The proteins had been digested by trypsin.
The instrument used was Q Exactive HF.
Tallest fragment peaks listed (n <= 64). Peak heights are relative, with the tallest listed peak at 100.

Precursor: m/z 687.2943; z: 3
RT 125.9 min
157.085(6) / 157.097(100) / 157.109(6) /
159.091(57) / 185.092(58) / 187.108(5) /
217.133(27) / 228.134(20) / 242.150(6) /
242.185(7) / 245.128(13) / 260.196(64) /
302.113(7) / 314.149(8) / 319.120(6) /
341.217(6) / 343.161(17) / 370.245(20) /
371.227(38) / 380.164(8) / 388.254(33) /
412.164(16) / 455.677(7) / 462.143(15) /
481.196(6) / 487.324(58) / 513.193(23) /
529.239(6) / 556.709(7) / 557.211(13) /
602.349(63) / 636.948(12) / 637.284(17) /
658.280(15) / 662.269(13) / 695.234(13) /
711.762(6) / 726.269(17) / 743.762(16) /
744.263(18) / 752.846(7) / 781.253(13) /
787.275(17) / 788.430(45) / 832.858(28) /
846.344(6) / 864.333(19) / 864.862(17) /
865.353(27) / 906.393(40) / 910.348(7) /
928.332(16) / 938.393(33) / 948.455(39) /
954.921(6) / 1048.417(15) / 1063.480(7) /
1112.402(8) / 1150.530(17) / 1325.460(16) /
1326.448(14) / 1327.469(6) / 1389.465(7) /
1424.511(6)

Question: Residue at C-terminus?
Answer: Residue: lysine (K).

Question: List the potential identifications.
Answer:
#1 SPFC[Carbamidomethyl]RM[Oxidation]DSDC[Carbamidomethyl]WDVQLK - 99%

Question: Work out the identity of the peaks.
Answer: a2+ = 157.097 | imm W = 159.091 | b2+ = 185.092 | int PF-CO = 217.133 | int VQ = 228.134 | int QL = 242.150 | y2-H2O+ = 242.185 | int PF = 245.128 | y2+ = 260.196 | int WD = 302.113 | b3-H2O+ = 314.149 | int VQL = 341.217 | int DVQ = 343.161 | y3-H2O+ = 370.245 | y3-NH3+ = 371.227 | y3+ = 388.254 | b7++ = 455.677 | int DC[Carbamidomethyl]W = 462.143 | y4+ = 487.324 | int WDVQ = 529.239 | b9++ = 556.709 | y5+ = 602.349 | y15+++ = 658.280 | b12++ = 787.275 | y6+ = 788.430 | y13-CH4SO++ = 832.858 | y13++ = 864.862 | y14-CH4SO++ = 906.393 | b7+ = 910.348 | y14++ = 938.393 | y7+ = 948.455 | b9-CH4SO+ = 1048.417 | y8+ = 1063.480 | b9+ = 1112.402 | y9+ = 1150.530